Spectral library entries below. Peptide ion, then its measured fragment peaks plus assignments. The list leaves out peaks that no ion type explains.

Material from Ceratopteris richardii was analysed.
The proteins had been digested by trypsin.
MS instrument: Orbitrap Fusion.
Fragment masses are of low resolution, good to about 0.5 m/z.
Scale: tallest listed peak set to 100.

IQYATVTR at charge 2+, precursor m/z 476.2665
[175.1,2.3][y1] [242.1,28.0][b2] [375.2,3.1][y3] [405.0,8.4][b3] [459.1,8.4][b4-NH3 or y4-NH3]
[547.2,17.8][y5] [548.2,3.1][y5 isotope] [577.2,2.7][b5] [710.2,100.0][y6] [711.2,37.1][y6 isotope]
Assignment confidence: 95%

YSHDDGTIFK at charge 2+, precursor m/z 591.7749
[294.2,6.0][y2] [370.1,4.2][b3-H2O] [388.2,4.2][b3] [466.6,100.0][y8^2] [501.2,3.2][y9-H2O^2]
[503.2,4.4][b4] [510.4,24.6][y9^2] [565.3,24.2][y5] [566.3,2.7][y5 isotope] [582.8,35.8][precursor-H2O^2]
[618.1,5.6][b5] [619.2,1.3][b5 isotope] [680.3,7.1][y6] [681.2,2.8][y6 isotope] [795.3,23.5][y7]
[796.3,10.1][y7 isotope] [871.4,3.9][b8-H2O] [872.4,2.3][b8-H2O isotope] [889.3,9.0][b8] [890.3,2.8][b8 isotope]
[932.4,8.4][y8] [933.3,4.3][y8 isotope] [1019.5,2.7][y9] [1036.3,6.3][b9] [1037.4,4.3][b9 isotope]
Assignment confidence: 99%

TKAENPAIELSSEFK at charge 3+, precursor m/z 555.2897
[294.2,13.7][y2] [321.3,10.5][b6^2] [356.8,53.5][b7^2] [413.3,59.0][b8^2] [423.2,13.3][y3]
[476.7,30.5][y8^2] [477.8,73.1][b9^2] [510.3,31.6][y4] [534.4,100.0][b10^2] [577.9,47.2][b11^2]
[597.2,65.2][y5] [598.2,29.5][y5 isotope] [621.4,10.5][b12^2] [710.4,36.8][y6] [711.4,18.4][y6 isotope]
[712.3,41.5][b7] [713.4,14.2][b7 isotope] [759.5,44.5][b14^2] [825.5,13.0][b8] [839.4,51.2][y7]
[840.4,27.4][y7 isotope] [952.5,33.1][y8] [953.4,15.5][y8 isotope] [954.4,18.8][b9] [955.5,11.9][b9 isotope]
Assignment confidence: 99%